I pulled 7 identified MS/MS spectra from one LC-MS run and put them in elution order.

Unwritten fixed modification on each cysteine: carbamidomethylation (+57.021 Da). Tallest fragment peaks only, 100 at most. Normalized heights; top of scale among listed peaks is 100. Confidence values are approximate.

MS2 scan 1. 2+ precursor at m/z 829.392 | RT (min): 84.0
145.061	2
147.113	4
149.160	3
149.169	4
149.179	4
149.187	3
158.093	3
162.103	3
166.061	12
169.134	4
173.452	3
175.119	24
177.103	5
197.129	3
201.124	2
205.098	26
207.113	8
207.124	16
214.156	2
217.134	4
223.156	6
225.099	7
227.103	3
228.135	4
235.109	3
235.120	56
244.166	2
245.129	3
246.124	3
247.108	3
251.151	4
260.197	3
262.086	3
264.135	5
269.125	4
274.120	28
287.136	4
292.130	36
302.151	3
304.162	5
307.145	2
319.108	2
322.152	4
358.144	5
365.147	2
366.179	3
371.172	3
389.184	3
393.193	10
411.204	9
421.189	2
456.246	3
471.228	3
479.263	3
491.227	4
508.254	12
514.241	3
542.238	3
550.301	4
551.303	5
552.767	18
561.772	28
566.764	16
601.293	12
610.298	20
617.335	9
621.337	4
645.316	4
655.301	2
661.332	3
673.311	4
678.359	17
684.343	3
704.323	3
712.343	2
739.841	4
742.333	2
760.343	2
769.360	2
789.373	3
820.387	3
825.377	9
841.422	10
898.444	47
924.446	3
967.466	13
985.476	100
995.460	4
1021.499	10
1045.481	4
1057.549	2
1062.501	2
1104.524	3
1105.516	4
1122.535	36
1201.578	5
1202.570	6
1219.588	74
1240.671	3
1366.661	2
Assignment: FGSFPHSGYGLGFER
Match probability: 99%
Runners-up: none found
Theoretical neutral mass: 1656.7685 Da | Bonds covered: 12 of 14
Fragment matches:
* 175.119 = y1
* 304.162 = y2
* 508.254 = y4
* 621.337 = y5
* 678.359 = y6
* 841.422 = y7
* 898.444 = y8
* 985.476 = y9
* 1122.535 = y10
* 561.772 = y10++
* 1219.588 = y11
* 610.298 = y11++
* 1366.661 = y12
* 205.098 = b2
* 292.130 = b3
* 673.311 = b6
* 760.343 = b7
* 742.333 = b14++
* 158.093 = y1-NH3
* 287.136 = y2-NH3
* 491.227 = y4-NH3
* 661.332 = y6-NH3
* 967.466 = y9-H2O
* 1104.524 = y10-H2O
* 1105.516 = y10-NH3
* 552.767 = y10-H2O++
* 1201.578 = y11-H2O
* 1202.570 = y11-NH3
* 601.293 = y11-H2O++
* 274.120 = b3-H2O
* 421.189 = b4-H2O
* 655.301 = b6-H2O
* 566.764 = b11-H2O++
* 177.103 = a2
* 264.135 = a3
* 645.316 = a6
* 820.387 = precursor-H2O++
* 145.061 = internal GS
* 207.113 = internal SF-CO
* 207.124 = internal PH-CO
* 217.134 = internal FP-CO
* 225.099 = internal HS
* 228.135 = internal GLG
* 235.109 = internal SF
* 235.120 = internal PH
* 245.129 = internal FP
* 322.152 = internal PHS
* 365.147 = internal SGYG
* 389.184 = internal GSFP
* 542.238 = internal PHSGY

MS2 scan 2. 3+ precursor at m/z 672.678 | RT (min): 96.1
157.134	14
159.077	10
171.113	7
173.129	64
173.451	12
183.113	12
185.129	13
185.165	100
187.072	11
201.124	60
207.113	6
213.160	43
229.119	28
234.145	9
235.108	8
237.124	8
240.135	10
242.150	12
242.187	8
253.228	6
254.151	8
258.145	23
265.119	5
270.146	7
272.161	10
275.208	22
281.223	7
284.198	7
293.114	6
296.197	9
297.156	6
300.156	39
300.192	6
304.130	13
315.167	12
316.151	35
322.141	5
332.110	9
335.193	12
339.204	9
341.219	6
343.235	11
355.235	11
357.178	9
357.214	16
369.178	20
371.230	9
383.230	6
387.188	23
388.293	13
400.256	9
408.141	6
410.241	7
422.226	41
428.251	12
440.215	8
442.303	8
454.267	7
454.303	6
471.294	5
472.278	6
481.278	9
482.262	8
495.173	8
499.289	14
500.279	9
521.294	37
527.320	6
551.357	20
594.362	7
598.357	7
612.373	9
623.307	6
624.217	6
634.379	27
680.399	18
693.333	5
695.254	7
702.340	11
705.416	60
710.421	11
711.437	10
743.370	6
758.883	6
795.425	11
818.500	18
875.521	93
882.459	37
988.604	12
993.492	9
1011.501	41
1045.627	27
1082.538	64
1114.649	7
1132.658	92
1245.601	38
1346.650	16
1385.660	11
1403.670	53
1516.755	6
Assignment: LSLDALGTYAESDEYLKK
Match probability: 99%
Runners-up: none found
Theoretical neutral mass: 2015.0099 Da | Bonds covered: 13 of 17
Fragment matches:
* 275.208 = y2
* 388.293 = y3
* 551.357 = y4
* 680.399 = y5
* 795.425 = y6
* 882.459 = y7
* 1011.501 = y8
* 1082.538 = y9
* 1245.601 = y10
* 623.307 = y10++
* 1346.650 = y11
* 1403.670 = y12
* 702.340 = y12++
* 1516.755 = y13
* 758.883 = y13++
* 201.124 = b2
* 993.492 = y8-H2O
* 1385.660 = y12-H2O
* 693.333 = y12-H2O++
* 183.113 = b2-H2O
* 296.197 = b3-H2O
* 482.262 = b5-H2O
* 173.129 = a2
* 242.150 = internal ALG
* 254.151 = internal LGT-H2O
* 272.161 = internal LGT
* 300.156 = internal LDA
* 304.130 = internal GTY-H2O
* 316.151 = internal SLD
* 322.141 = internal GTY
* 332.110 = internal ESD
* 357.178 = internal DALG
* 387.188 = internal SLDA
* 408.141 = internal DEY
* 495.173 = internal SDEY
Further peaks fit a co-eluting peptide: VLSGLGIAIVSTSK (2+, m/z 672.91): b2 213.160, y2 234.145, b3 300.192, y3 335.193, b4 357.214, y4 422.226, y5 521.294, b6 527.320, y6 634.379, y7 705.416, b8 711.437, y8 818.500, y9 875.521, y10 988.604, y11 1045.627, y12 1132.658

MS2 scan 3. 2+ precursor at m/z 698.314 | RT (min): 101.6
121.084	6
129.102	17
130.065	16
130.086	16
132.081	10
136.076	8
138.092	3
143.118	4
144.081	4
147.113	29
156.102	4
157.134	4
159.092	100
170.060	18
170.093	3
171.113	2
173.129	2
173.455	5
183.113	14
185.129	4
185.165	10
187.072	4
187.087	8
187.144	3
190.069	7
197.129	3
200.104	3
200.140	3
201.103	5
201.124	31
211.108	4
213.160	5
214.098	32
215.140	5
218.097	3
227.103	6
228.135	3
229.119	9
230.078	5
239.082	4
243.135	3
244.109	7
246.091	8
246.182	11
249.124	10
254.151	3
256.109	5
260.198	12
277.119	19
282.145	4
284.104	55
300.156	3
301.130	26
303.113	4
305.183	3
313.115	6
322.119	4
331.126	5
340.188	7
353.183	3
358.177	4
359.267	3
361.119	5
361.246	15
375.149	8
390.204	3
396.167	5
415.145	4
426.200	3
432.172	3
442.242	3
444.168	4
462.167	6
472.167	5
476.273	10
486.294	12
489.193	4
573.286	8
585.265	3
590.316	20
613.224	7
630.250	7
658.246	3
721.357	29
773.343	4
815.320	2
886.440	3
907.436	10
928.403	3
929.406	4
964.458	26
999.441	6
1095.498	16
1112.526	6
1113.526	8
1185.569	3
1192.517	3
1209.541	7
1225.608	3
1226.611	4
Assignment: WNMGWMNDTLK
Match probability: 99%
Runners-up: none found
Theoretical neutral mass: 1394.6111 Da | Bonds covered: 10 of 10
Fragment matches:
* 147.113 = y1
* 260.198 = y2
* 361.246 = y3
* 476.273 = y4
* 590.316 = y5
* 721.357 = y6
* 907.436 = y7
* 964.458 = y8
* 1095.498 = y9
* 1209.541 = y10
* 301.130 = b2
* 432.172 = b3
* 489.193 = b4
* 129.102 = y1-H2O
* 130.086 = y1-NH3
* 573.286 = y5-NH3
* 1192.517 = y10-NH3
* 284.104 = b2-NH3
* 415.145 = b3-NH3
* 472.167 = b4-NH3
* 658.246 = b5-NH3
* 187.144 = internal TL-CO
* 197.129 = internal TL-H2O
* 215.140 = internal TL
* 218.097 = internal NM-CO
* 230.078 = internal ND
* 244.109 = internal GW
* 246.091 = internal NM
* 303.113 = internal NMG
* 313.115 = internal NDT-H2O
* 331.126 = internal NDT
* 361.119 = internal MND
* 375.149 = internal MGW
* 462.167 = internal MNDT
* 159.092 = imm(W)
Further peaks fit a co-eluting peptide: EGLAQVVLVGNQEAIMHSAK (3+, m/z 698.71): b2 187.072, b3 300.156, y3 305.183, y4 442.242, y11 1185.569

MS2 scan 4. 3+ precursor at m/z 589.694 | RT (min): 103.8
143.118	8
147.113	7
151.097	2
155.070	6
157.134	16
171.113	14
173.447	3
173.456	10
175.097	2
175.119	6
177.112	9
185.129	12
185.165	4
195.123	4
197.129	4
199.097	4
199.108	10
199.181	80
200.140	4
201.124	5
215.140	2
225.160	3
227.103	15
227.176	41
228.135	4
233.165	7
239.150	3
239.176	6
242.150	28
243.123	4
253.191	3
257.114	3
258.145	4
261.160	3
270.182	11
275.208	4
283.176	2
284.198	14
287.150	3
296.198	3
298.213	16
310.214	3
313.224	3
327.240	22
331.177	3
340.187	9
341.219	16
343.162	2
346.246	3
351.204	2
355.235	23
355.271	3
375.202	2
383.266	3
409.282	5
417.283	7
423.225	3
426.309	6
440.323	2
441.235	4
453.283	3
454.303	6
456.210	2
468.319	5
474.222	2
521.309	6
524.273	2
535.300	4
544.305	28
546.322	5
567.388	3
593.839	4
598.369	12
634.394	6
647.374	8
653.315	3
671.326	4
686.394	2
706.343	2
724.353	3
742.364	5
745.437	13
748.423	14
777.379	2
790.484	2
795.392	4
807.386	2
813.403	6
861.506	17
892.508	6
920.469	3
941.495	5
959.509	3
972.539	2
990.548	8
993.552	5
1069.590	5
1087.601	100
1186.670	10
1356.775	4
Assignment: IIAIGLVPELTTEAAKK
Match probability: 99%
Runners-up: none found
Theoretical neutral mass: 1766.0553 Da | Bonds covered: 15 of 16
Fragment matches:
* 147.113 = y1
* 275.208 = y2
* 346.246 = y3
* 417.283 = y4
* 546.322 = y5
* 647.374 = y6
* 748.423 = y7
* 861.506 = y8
* 990.548 = y9
* 1087.601 = y10
* 544.305 = y10++
* 1186.670 = y11
* 593.839 = y11++
* 1356.775 = y13
* 227.176 = b2
* 298.213 = b3
* 468.319 = b5
* 972.539 = y9-H2O
* 1069.590 = y10-H2O
* 535.300 = y10-H2O++
* 199.181 = a2
* 440.323 = a5
* 143.118 = internal IG-CO
* 157.134 = internal IA-CO
* 171.113 = internal IG
* 185.129 = internal IA
* 197.129 = internal VP
* 199.108 = internal PE-CO
* 200.140 = internal AK
* 215.140 = internal LT
* 227.103 = internal PE
* 242.150 = internal AIG
* 270.182 = internal GLV
* 284.198 = internal IGL
* 310.214 = internal LVP
* 340.187 = internal PEL
* 355.235 = internal IAIG
* 383.266 = internal IGLV
* 441.235 = internal PELT
* 671.326 = internal PELTTE

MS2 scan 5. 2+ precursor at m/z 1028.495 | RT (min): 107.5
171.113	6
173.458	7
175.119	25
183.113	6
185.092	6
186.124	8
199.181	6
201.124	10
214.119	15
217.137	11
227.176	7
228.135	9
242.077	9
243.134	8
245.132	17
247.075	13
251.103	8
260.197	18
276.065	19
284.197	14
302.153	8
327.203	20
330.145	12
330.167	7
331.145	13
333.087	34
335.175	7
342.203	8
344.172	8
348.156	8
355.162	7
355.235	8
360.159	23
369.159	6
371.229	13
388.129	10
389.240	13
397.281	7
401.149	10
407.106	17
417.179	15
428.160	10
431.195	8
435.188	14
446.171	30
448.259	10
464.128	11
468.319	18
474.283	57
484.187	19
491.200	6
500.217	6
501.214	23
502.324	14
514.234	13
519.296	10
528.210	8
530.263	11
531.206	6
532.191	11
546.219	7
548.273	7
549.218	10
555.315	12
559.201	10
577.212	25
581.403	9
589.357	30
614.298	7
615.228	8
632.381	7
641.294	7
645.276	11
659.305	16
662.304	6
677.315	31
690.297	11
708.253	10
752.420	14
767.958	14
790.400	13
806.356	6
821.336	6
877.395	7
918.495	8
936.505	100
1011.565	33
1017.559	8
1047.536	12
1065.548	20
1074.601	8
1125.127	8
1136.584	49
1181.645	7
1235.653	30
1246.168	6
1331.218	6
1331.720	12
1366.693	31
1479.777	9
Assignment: LGCDMLMVAEPSYSLELK
Match probability: 99%
Runners-up: none found
Theoretical neutral mass: 2054.9727 Da | Bonds covered: 14 of 17
Fragment matches:
* 260.197 = y2
* 389.240 = y3
* 502.324 = y4
* 589.357 = y5
* 752.420 = y6
* 936.505 = y8
* 1065.548 = y9
* 1136.584 = y10
* 1235.653 = y11
* 1366.693 = y12
* 1479.777 = y13
* 171.113 = b2
* 331.145 = b3
* 446.171 = b4
* 577.212 = b5
* 690.297 = b6
* 821.336 = b7
* 371.229 = y3-H2O
* 918.495 = y8-H2O
* 1047.536 = y9-H2O
* 428.160 = b4-H2O
* 559.201 = b5-H2O
* 549.218 = a5
* 662.304 = a6
* 302.153 = internal MVA
* 330.145 = internal PSY-H2O
* 330.167 = internal SLE
* 333.087 = internal GCD
* 348.156 = internal PSY
* 360.159 = internal DML
* 407.106 = internal CDM
* 431.195 = internal MVAE
* 435.188 = internal PSYS
* 464.128 = internal GCDM
* 491.200 = internal DMLM
* 548.273 = internal PSYSL
* 677.315 = internal PSYSLE

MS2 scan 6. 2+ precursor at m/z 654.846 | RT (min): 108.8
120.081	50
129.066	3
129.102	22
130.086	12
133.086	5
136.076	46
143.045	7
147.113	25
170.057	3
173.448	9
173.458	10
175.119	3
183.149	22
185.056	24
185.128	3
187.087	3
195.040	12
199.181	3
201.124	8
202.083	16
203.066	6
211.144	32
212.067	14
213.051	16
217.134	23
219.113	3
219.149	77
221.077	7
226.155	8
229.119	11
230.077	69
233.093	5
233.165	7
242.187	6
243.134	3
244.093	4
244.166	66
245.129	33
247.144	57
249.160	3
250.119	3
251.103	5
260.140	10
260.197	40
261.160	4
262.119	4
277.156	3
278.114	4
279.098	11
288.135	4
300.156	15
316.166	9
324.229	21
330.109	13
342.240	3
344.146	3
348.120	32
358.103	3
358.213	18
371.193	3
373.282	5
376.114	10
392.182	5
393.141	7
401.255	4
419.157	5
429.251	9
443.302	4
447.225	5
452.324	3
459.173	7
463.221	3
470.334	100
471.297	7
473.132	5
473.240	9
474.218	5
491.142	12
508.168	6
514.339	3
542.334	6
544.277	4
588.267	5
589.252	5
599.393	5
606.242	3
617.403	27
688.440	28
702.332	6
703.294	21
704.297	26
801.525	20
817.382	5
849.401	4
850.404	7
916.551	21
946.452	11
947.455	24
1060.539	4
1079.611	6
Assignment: DNYDLAFPILK
Match probability: 99%
Runners-up: none found
Theoretical neutral mass: 1307.6762 Da | Bonds covered: 9 of 10
Fragment matches:
* 147.113 = y1
* 260.197 = y2
* 373.282 = y3
* 470.334 = y4
* 617.403 = y5
* 688.440 = y6
* 801.525 = y7
* 916.551 = y8
* 1079.611 = y9
* 230.077 = b2
* 393.141 = b3
* 508.168 = b4
* 129.102 = y1-H2O
* 130.086 = y1-NH3
* 242.187 = y2-H2O
* 452.324 = y4-H2O
* 212.067 = b2-H2O
* 213.051 = b2-NH3
* 376.114 = b3-NH3
* 491.142 = b4-NH3
* 202.083 = a2
* 300.156 = internal DLA
* 316.166 = internal AFP
* 324.229 = internal PIL
* 358.213 = internal FPI
* 392.182 = internal YDL
* 429.251 = internal LAFP
* 447.225 = internal DLAF
* 463.221 = internal YDLA
* 471.297 = internal FPIL
* 120.081 = imm(F)
* 136.076 = imm(Y)
Further peaks fit a co-eluting peptide: VFLPFIDDDPK (2+, m/z 653.34): y2 244.166, b2 247.144, y4 474.218, y6 702.332, y7 849.401, y8 946.452

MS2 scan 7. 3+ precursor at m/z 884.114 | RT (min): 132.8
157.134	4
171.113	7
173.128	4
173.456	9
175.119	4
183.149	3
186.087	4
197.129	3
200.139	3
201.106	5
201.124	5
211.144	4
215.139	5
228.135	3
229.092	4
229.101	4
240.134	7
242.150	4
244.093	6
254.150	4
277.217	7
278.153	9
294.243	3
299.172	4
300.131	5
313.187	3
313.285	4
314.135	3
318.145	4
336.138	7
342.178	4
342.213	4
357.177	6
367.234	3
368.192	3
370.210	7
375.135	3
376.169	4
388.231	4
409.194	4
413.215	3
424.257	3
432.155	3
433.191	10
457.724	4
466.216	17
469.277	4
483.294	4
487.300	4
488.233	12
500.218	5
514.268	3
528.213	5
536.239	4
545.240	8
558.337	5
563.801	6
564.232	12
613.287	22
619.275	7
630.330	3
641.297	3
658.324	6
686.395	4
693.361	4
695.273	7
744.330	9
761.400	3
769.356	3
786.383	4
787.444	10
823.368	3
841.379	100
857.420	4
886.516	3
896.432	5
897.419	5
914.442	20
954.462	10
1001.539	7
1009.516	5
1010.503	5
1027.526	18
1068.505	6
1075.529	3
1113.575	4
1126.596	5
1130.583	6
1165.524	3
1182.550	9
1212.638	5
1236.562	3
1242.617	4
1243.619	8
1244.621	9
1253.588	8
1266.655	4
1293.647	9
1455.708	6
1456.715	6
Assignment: LGMNEIGAAGLVASLANNIPMFGMMK
Match probability: 99%
Runners-up: none found
Theoretical neutral mass: 2649.3151 Da | Bonds covered: 18 of 25
Fragment matches:
* 278.153 = y2
* 409.194 = y3
* 466.216 = y4
* 613.287 = y5
* 744.330 = y6
* 841.379 = y7
* 954.462 = y8
* 1068.505 = y9
* 1182.550 = y10
* 1253.588 = y11
* 171.113 = b2
* 545.240 = b5
* 658.324 = b6
* 786.383 = b8
* 857.420 = b9
* 914.442 = b10
* 1027.526 = b11
* 1126.596 = b12
* 1165.524 = y10-NH3
* 1236.562 = y11-NH3
* 528.213 = b5-NH3
* 641.297 = b6-NH3
* 769.356 = b8-NH3
* 896.432 = b10-H2O
* 897.419 = b10-NH3
* 1009.516 = b11-H2O
* 1010.503 = b11-NH3
* 1266.655 = b14-H2O
* 630.330 = a6
* 173.128 = internal SL-CO
* 183.149 = internal IP-CO
* 186.087 = internal AN
* 200.139 = internal NI-CO
* 201.106 = internal PM-CO
* 201.124 = internal SL
* 211.144 = internal IP
* 228.135 = internal NI
* 229.092 = internal NN
* 229.101 = internal PM
* 242.150 = internal IGA
* 244.093 = internal NE
* 299.172 = internal LAN
* 300.131 = internal ANN
* 313.187 = internal IGAA
* 336.138 = internal MFG
* 342.178 = internal NNI
* 357.177 = internal NEI
* 375.135 = internal MNE
* 376.169 = internal PMF
* 413.215 = internal LANN
* 432.155 = internal GMNE
* 433.191 = internal PMFG
* 564.232 = internal PMFGM
* 695.273 = internal PMFGMM

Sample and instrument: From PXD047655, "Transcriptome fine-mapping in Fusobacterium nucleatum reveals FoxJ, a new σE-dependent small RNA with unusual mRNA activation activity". The sample was prepared from Fusobacterium nucleatum subsp. nucleatum ATCC 23726. Conditions of this sample: strain: ATCC 23726; material: cells; genome: NZ_CP028109.1. Digestion was done with trypsin. Instrument = Orbitrap Fusion; fragmentation = HCD.